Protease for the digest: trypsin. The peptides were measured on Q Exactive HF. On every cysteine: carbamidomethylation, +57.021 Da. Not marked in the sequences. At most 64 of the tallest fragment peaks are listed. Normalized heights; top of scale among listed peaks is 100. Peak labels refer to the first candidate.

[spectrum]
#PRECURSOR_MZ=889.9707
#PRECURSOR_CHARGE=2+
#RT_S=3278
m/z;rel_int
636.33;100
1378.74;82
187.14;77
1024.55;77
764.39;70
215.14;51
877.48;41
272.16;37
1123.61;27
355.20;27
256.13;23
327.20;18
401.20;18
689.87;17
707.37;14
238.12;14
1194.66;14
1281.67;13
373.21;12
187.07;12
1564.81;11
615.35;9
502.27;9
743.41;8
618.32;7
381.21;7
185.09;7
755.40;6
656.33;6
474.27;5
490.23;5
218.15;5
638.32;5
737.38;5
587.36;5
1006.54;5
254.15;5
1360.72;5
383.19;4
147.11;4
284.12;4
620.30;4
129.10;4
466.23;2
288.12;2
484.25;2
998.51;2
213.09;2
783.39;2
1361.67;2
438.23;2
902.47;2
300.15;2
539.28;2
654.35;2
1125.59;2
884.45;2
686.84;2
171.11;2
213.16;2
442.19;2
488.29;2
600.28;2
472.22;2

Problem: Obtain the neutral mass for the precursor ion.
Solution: The calculation (m/z − 1.00728) × 2 returns 1777.927 Da.

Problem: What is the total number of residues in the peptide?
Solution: Its length is 18 residues.

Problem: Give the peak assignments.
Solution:
129.10: y1-H2O
147.11: y1
171.11: LG internal
185.09: PS internal
187.07: GE internal
187.14: a2
215.14: b2
218.15: y2
238.12: PSA-H2O internal
254.15: b3-H2O
256.13: PSA internal
272.16: b3
284.12: GEP internal
300.15: LGE internal
355.20: PSAV internal
373.21: a4
381.21: y3
383.19: b4-H2O
401.20: b4
490.23: PGTYA internal
502.27: PSAVF internal
539.28: y5
615.35: PSAVFL internal
636.33: y6
638.32: b7-H2O
656.33: b7
689.87: y14^2+
707.37: y7
737.38: b8-H2O
755.40: b8
764.39: y8
877.48: y9
884.45: b9-H2O
902.47: b9
1006.54: y10-H2O
1024.55: y10
1123.61: y11
1125.59: b12-H2O
1194.66: y12
1281.67: y13
1360.72: y14-H2O
1378.74: y14
1564.81: y16

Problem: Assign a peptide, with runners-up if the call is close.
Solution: TLGEPSAVFLGAPGTYAK
Confidence: secure, 99%

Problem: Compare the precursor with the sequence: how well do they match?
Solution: Calculation gives m/z 889.9698, hence an error of +1.0 ppm.